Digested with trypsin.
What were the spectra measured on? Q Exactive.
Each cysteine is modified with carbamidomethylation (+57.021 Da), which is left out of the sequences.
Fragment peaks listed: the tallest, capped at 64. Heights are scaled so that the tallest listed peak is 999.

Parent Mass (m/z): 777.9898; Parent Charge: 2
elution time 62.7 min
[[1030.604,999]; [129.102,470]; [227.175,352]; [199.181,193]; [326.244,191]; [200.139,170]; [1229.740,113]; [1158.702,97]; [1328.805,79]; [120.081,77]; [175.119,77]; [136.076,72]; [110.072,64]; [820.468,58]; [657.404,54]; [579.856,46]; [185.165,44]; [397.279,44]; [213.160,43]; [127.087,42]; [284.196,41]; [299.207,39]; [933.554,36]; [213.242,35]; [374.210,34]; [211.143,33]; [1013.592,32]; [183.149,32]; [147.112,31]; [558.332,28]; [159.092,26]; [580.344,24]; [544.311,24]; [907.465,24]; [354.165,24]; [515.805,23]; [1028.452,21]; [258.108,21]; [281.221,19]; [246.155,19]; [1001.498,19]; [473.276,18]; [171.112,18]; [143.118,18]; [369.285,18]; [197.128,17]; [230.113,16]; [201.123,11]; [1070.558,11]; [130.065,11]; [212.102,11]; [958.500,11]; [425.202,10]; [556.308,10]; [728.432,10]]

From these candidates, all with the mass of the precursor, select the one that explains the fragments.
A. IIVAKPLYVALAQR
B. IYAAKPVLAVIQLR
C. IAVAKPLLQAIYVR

A, which is IIVAKPLYVALAQR.

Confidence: firm, 99%
Fragment assignments: 136.076 imm Y; 143.118 int VA-CO; 171.112 int VA; 175.119 y(1); 183.149 int PL-CO; 185.165 int IV-CO; 199.181 a(2); 200.139 int AK; 211.143 int PL; 213.160 int IV; 227.175 b(2); 284.196 int IVA; 299.207 int VAK; 326.244 b(3); 369.285 a(4); 374.210 int PLY; 397.279 b(4); 473.276 int PLYV; 515.805 y(9)++; 544.311 int PLYVA; 558.332 y(5); 579.856 y(10)++; 657.404 y(6); 820.468 y(7); 933.554 y(8); 1030.604 y(9); 1158.702 y(10); 1229.740 y(11); 1328.805 y(12)